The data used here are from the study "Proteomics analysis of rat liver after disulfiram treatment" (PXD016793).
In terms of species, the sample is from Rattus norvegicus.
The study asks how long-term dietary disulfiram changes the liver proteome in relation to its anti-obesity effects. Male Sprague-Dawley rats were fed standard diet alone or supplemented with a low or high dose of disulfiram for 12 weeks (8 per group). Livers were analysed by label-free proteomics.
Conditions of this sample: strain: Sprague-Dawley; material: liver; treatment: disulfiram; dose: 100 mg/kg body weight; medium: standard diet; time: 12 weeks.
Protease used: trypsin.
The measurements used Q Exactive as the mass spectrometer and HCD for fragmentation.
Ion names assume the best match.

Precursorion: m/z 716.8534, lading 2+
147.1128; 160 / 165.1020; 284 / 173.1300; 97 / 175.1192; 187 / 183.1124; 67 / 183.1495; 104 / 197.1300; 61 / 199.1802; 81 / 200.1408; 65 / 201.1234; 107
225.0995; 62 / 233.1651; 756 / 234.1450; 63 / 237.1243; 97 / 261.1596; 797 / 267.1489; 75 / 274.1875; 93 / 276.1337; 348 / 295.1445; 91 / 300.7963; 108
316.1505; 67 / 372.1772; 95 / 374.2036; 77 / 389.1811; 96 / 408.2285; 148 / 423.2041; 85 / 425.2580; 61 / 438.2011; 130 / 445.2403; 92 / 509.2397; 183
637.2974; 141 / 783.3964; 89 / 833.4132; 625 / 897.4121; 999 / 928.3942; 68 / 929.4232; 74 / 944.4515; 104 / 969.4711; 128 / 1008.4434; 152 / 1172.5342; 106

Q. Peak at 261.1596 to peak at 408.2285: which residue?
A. Gap: 147.0689 | Match: phenylalanine (F) | Residue mass: 147.0684

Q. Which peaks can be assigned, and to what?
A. [(147.11, "y1"), (233.17, "a2"), (234.15, "y2"), (261.16, "b2"), (267.15, "int FF-CO"), (276.13, "int FQ"), (295.14, "int FF"), (374.20, "y4-CH4SO"), (389.18, "int QPY"), (408.23, "b3"), (423.20, "int FFQ"), (438.20, "y4"), (445.24, "y5-CH4SO"), (509.24, "y5"), (637.30, "y6"), (833.41, "y8-CH4SO"), (897.41, "y8"), (1008.44, "y9-NH3"), (1172.53, "y10")]

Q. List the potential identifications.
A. LFFQPYQAGM(+15.99)SK (prob. 99%)

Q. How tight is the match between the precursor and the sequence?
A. The m/z calculates to 716.8501, so the error is +4.6 ppm.

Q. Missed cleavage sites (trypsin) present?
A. There are none.

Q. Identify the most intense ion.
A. What appears at m/z 897.4121 is y8, namely the last 8 residues (PYQAGMSK), charge 1+.

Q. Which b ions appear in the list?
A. b2 and b3.